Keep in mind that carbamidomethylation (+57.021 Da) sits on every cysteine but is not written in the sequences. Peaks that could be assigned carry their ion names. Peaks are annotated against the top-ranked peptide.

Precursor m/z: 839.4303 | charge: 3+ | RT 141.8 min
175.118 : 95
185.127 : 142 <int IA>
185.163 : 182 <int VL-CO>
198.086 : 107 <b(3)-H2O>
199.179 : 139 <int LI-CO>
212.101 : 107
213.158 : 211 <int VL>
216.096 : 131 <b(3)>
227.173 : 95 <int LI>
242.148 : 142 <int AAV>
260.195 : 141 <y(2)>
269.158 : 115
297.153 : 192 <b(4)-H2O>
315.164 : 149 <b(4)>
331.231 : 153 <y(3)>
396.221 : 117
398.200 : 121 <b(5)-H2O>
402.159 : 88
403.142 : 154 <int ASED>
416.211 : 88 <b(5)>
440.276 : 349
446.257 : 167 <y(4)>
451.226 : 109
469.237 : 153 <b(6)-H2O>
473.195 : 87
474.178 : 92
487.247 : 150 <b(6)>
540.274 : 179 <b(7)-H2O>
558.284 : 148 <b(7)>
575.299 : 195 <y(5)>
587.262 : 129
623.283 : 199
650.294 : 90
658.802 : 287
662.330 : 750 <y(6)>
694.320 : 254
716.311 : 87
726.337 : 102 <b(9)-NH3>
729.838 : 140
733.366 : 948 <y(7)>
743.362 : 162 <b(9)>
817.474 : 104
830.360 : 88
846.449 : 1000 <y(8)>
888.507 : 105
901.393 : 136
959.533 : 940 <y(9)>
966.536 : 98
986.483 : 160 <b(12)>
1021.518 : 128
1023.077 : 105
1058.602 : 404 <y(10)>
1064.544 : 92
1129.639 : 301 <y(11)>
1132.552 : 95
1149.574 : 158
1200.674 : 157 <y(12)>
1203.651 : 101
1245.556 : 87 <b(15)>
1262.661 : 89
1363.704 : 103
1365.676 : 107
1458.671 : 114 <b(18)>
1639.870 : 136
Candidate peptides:
- GGTVTAANASGVSDGAAAVLIASEDALK (prob. 0.99)
Mods: none
Formula: C105H178N30O41
Calculated mass: 2515.2766 Da
Matched intensity: 67%
Cleavages seen: 19 of 27
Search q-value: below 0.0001
Species: Sparus aurata
Observed mass: 2515.269 Da
Order not fixed by the main ion series: G1-T3, N8-A9, S10-V12, S13-G15, L27-K28

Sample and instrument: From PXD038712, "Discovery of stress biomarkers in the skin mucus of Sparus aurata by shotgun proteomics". The biological source of the sample is Sparus aurata. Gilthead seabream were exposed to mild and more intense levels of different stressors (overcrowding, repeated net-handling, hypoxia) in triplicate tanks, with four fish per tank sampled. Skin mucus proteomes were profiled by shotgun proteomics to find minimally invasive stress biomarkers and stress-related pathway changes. Digested with trypsin. Instrument: Q Exactive.